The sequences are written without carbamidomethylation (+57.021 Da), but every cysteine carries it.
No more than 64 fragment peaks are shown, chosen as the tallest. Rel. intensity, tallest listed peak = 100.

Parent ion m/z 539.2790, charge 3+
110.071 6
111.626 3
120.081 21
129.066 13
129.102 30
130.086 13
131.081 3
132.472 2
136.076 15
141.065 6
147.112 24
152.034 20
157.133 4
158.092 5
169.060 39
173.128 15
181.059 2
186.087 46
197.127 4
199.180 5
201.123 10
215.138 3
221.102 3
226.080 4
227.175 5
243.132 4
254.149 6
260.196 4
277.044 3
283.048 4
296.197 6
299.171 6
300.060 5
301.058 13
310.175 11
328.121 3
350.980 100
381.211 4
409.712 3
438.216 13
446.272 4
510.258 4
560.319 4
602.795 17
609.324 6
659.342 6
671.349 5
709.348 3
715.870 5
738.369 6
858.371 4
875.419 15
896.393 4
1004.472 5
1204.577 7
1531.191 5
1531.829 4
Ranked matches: {"GQLLSIEHEVEAYK": "near certain, 99%"}
Mods: none; Calculated mass: 1614.8253 Da; Error: -6.3 ppm; Intensity explained: 55%; Bond coverage: 11 of 13; Protein's organism: Homo sapiens; Residues whose order the peaks leave open: G1-Q2, S5-I6
Ion assignments: 147.112 -> y1 | 310.175 -> y2 | 381.211 -> y3 | 510.258 -> y4 | 609.324 -> y5 | 738.369 -> y6 | 875.419 -> y7 | 438.216 -> y7++ | 1004.472 -> y8 | 1204.577 -> y10 | 602.795 -> y10++ | 659.342 -> y11++ | 715.870 -> y12++ | 186.087 -> b2 | 299.171 -> b3 | 129.102 -> y1-H2O | 130.086 -> y1-NH3 | 169.060 -> b2-NH3 | 158.092 -> a2 | 173.128 -> internal LS-CO | 199.180 -> internal LL-CO | 201.123 -> internal LS | 215.138 -> internal IE-CO | 227.175 -> internal LL | 243.132 -> internal IE | 110.071 -> immonium H | 136.076 -> immonium Y

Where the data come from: The sample was prepared from Homo sapiens. Fragmentation: HCD.